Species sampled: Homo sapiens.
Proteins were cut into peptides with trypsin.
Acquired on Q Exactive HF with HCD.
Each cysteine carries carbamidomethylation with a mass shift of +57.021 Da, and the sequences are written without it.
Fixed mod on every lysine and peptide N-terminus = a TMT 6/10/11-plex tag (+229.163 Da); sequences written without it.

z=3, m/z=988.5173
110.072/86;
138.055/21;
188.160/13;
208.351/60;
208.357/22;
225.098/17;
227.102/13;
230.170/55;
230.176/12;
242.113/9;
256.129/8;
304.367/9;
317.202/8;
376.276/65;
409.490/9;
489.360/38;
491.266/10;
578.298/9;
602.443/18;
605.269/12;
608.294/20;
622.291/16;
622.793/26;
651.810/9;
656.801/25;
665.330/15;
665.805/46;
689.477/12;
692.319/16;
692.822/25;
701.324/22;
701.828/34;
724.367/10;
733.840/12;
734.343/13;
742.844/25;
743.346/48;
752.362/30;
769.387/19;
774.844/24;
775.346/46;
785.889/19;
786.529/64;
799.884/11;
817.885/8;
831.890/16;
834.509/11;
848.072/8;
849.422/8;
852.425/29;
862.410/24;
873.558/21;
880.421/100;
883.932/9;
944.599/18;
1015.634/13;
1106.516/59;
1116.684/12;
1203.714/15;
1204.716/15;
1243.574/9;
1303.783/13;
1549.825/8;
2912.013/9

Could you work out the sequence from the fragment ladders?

The neutral mass is 2962.530 Da for the 3+ precursor at m/z 988.5173.

y series (read from the C-terminus; start 19.018, water plus a proton):
y1 376.276: +357.258 = K(+229.16)
y2 489.360: +113.084 = L/I
y3 602.443: +113.083 = L/I
y4 689.477: +87.034 = S
y5 786.529: +97.052 = P
y6 873.558: +87.029 = S
y7 944.599: +71.041 = A
y8 1015.634: +71.035 = A
y9 1116.684: +101.050 = T
y10 1203.714: +87.030 = S
What remains between the final y ion and the whole peptide (MH+)? 1759.82 = a gap, left open

b ions: N-terminus first, starting mass one proton (1.007):
b1 317.202: +316.195 = S with the terminal +229.16
b3 491.266: +174.064 = a gap consistent with S + S
b4 578.298: +87.032 = S
b5 665.330: +87.032 = S
b6 752.362: +87.032 = S
b7 880.421: +128.059 = Q
b9 1106.516: +226.095 = a gap that could be E + P
b10 1243.574: +137.058 = H

Joining the ladders at b 1243.574 and y 1203.714: 517.26 = a gap, left open

Partial sequence: S{174.064}SSSQ{226.095}H{517.26}STAASPSLLK. Read L as L or I.

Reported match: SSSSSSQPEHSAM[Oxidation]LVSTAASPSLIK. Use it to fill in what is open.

- SS: calculated 174.064, observed 174.064
- PE: calculated 226.095, observed 226.095
- SAM[Oxidation]LV: calculated 517.257, observed 517.26
Its calculated mass is 2962.532 Da, and the precursor gives 2962.530.

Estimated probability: 99%
Ions assigned:
y1: 376.276
y2: 489.360
y3: 602.443
y4: 689.477
y5: 786.529
y6: 873.558
y7: 944.599
y8: 1015.634
y9: 1116.684
y10: 1203.714
b1: 317.202
b3: 491.266
b4: 578.298
b5: 665.330
b6: 752.362
b7: 880.421
b9: 1106.516
b10: 1243.574
b10^2: 622.291
b11^2: 665.805
b12^2: 701.324
b13^2: 774.844
b7-H2O: 862.410
b11-H2O^2: 656.801
b12-H2O^2: 692.319
a6: 724.367
a7: 852.425
internal-HS: 225.098
internal-PE: 227.102
internal-ASP: 256.129
imm H: 110.072
tag ion: 230.170
b12-H2O^2 isotope: 692.822
b12^2 isotope: 701.828
y10 isotope: 1204.716